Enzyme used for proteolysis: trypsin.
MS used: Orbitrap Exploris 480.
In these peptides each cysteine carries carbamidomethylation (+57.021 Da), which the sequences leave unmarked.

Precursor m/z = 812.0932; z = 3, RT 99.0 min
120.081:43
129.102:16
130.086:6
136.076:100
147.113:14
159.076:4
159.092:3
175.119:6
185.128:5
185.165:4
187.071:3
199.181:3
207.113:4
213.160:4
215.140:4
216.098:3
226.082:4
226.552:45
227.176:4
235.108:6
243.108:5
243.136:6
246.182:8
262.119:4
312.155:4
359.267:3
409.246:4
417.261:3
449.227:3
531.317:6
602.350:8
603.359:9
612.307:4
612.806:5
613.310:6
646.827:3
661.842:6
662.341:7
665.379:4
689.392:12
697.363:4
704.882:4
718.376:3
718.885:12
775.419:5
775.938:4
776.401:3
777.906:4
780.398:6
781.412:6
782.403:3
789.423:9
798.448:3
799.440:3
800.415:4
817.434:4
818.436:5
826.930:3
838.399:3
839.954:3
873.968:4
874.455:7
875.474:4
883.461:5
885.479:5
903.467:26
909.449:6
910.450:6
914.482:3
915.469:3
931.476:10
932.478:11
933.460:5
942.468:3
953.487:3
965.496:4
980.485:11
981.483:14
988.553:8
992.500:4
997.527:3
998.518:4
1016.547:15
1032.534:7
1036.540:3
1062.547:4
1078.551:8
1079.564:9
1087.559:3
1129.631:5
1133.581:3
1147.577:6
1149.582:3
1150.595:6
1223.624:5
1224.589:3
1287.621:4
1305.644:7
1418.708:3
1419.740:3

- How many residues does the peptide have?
  It has 21 residues.

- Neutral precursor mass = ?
  Using (m/z − 1.00728) × 3, the mass is 2433.258 Da.

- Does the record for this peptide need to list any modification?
  Negative.

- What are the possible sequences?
  RYGLLGENILGTDFSFELYVK [99%]

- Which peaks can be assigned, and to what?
  120.081 -> immonium F | 129.102 -> y1-H2O | 130.086 -> y1-NH3 | 136.076 -> immonium Y | 147.113 -> y1 | 246.182 -> y2 | 409.246 -> y3 | 603.359 -> b5 | 775.419 -> b14 2+ | 781.412 -> y6-NH3 | 789.423 -> b7 | 798.448 -> y6 | 875.474 -> a8 | 883.461 -> b16-H2O 2+ | 885.479 -> y7 | 903.467 -> b8 | 988.553 -> a9 | 1016.547 -> b9 | 1032.534 -> y8 | 1129.631 -> b10 | 1147.577 -> y9 | 1287.621 -> y11-H2O | 1305.644 -> y11 | 1418.708 -> y12

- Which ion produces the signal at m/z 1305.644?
  The identity of the m/z 1305.644 peak is y11: the last 11 residues (GTDFSFELYVK), charge 1+.

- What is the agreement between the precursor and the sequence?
  The m/z should be 812.0933 in theory, so the error is -0.1 ppm.